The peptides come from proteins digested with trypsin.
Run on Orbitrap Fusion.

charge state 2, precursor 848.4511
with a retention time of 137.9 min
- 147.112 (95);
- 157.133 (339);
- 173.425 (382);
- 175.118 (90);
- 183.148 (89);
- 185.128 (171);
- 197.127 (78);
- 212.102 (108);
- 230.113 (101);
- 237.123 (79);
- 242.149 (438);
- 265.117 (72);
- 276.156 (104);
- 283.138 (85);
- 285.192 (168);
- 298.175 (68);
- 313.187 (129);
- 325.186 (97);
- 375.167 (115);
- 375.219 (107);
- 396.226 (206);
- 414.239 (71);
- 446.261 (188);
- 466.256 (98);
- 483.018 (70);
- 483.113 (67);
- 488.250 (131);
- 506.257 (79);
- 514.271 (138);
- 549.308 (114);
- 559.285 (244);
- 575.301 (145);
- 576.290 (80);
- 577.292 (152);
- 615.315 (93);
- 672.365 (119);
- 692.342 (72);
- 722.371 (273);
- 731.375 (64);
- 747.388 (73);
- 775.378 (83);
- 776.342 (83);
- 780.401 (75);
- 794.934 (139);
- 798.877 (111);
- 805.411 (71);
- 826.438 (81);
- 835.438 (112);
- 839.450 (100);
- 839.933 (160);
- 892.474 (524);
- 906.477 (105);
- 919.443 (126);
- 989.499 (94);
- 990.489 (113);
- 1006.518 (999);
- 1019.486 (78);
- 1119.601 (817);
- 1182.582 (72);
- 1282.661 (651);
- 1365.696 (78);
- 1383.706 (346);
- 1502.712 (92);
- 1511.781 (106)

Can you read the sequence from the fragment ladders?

Precursor m/z 848.4511, charge 2+, neutral mass 1694.888 Da.

y-ion series, C-terminus onward, starting at 19.018 (water plus a proton):
y1 147.112: +128.094 = K
y2 276.156: +129.044 = E
y3 375.219: +99.063 = V
y4 446.261: +71.042 = A
y5 575.301: +129.040 = E
y6 722.371: +147.070 = F
y8 892.474: +170.103 = a gap consistent with A + V, or G + L/I
y9 1006.518: +114.044 = N
y10 1119.601: +113.083 = L/I
y11 1282.661: +163.060 = Y
y12 1383.706: +101.045 = T
y? 1511.781: +128.075 = a gap consistent with K, or Q, or A + G
Step from the last y ion to MH+: 184.11 = a gap consistent with A + L/I

Stepping through the b ions from the N-terminus, beginning from a proton (1.007):
b2 185.128: +184.121 = a gap consistent with A + L/I
b3 242.149: +57.021 = G
b4 313.187: +71.038 = A
b5 414.239: +101.052 = T
b6 577.292: +163.053 = Y

These steps get as far as <gap 184.121>GATYLN<gap 170.103>FEAVEK, leaving the gaps open. I and L are not distinguished.

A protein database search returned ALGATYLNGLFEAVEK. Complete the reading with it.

The gap of 184.121 is AL, calculated 184.121.
The gap of 170.103 is GL, calculated 170.106.
Calculated mass 1694.888 Da; observed 1694.888 Da.

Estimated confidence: 0.99
Assigned peaks: {"y1": 147.112, "y2": 276.156, "y3": 375.219, "y4": 446.261, "y5": 575.301, "y6": 722.371, "y8": 892.474, "y9": 1006.518, "y10": 1119.601, "y11": 1282.661, "y12": 1383.706, "y14": 1511.781, "b2": 185.128, "b3": 242.149, "b4": 313.187, "b5": 414.239, "b6": 577.292, "y9-NH3": 989.499, "y12-H2O": 1365.696, "y14-H2O++": 747.388, "b5-H2O": 396.226, "b6-H2O": 559.285, "b7-H2O": 672.365, "a2": 157.133, "a4": 285.192, "p-H2O++": 839.450, "p-NH3++": 839.933, "internal GAT-H2O": 212.102, "internal GAT": 230.113, "internal TY-CO": 237.123, "internal TY": 265.117}